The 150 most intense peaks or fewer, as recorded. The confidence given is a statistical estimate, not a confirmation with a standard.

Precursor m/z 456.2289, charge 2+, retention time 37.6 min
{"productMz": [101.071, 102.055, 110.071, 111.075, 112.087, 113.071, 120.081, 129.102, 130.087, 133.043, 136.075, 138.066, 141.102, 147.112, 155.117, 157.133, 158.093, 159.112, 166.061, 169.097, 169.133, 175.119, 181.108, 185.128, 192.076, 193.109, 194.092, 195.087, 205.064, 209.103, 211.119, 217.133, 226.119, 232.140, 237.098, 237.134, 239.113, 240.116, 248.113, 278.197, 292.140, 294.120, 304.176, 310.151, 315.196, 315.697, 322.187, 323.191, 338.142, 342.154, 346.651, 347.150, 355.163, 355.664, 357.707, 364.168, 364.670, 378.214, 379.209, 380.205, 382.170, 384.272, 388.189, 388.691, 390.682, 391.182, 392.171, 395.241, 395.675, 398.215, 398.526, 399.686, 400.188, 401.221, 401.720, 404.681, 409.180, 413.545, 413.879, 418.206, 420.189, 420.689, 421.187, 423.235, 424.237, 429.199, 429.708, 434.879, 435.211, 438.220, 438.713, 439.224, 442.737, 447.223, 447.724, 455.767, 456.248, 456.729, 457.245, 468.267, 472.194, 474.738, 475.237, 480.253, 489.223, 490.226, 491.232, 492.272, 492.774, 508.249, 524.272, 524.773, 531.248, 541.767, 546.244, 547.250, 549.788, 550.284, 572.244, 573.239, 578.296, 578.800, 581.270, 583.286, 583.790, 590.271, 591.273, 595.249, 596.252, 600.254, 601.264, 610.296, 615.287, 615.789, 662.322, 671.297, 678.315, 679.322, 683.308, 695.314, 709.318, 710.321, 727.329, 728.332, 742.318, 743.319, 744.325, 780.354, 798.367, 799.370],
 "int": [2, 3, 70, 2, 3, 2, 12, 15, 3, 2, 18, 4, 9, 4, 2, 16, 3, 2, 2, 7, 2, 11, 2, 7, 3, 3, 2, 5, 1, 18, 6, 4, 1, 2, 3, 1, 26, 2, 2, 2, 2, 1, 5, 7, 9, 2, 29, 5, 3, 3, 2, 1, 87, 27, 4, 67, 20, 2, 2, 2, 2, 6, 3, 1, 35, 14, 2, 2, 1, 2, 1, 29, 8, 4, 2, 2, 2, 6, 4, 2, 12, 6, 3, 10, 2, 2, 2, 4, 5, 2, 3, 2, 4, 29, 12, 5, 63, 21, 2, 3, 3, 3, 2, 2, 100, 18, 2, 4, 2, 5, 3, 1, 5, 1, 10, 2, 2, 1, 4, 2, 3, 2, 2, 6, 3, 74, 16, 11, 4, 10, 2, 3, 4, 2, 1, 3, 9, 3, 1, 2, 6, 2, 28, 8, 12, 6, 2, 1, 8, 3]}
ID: IAHTPC(cam)GR
ID confidence: near certain
Modified residues: carbamidomethylation on C6
Chemical formula: C37H62N14O11S
Matched intensity: 64%
Backbone bonds with an ion: 7 of 7
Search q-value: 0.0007
Cleavage: one end was not made by the enzyme
Order not shown by the fragments: none
Peak assignments: 489.223 (y4), 355.163 (y6-18^2), 590.271 (y5), 110.071 (Imm-H), 364.168 (y6^2), 390.682 (y7-18^2), 399.686 (y7^2), 447.223 (precursor-18^2), 322.187 (b3), 727.329 (y6), 355.664 (y6-18^2+i), 239.113 (internal HT), 364.670 (y6^2+i), 209.103 (internal AH), 490.226 (y4+i), 157.133 (a2), 591.273 (y5+i), 391.182 (y7-18^2+i), 447.724 (precursor-18^2+i), 175.119 (y1), 423.235 (b4), 400.188 (y7^2+i), 798.367 (y7), 728.332 (y6+i), 185.128 (b2), 310.151 (internal AHT), 211.119 (internal HT-28), 709.318 (y6-18), 304.176 (b3-18), 323.191 (b3+i), 158.093 (y1-17), 472.194 (y4-17), 799.370 (y7+i), 112.087 (Imm-R-17), 111.075 (Imm-H+i), 573.239 (y5-17), 133.043 (Imm-C(cam)), 395.241 (a4), 292.140 (internal AHT-18), 232.140 (y2), 392.171 (y3), 181.108 (internal AH-28), 424.237 (b4+i), 710.321 (y6-18+i), 240.116 (internal HT+i), 491.232 (y4+2i), 780.354 (y7-18)

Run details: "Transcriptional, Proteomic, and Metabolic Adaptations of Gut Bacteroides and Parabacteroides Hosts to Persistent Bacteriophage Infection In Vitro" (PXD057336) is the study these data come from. Protease for the digest: trypsin. The peptide ions were fragmented by HCD; the mass spectrometer was Orbitrap Exploris 480.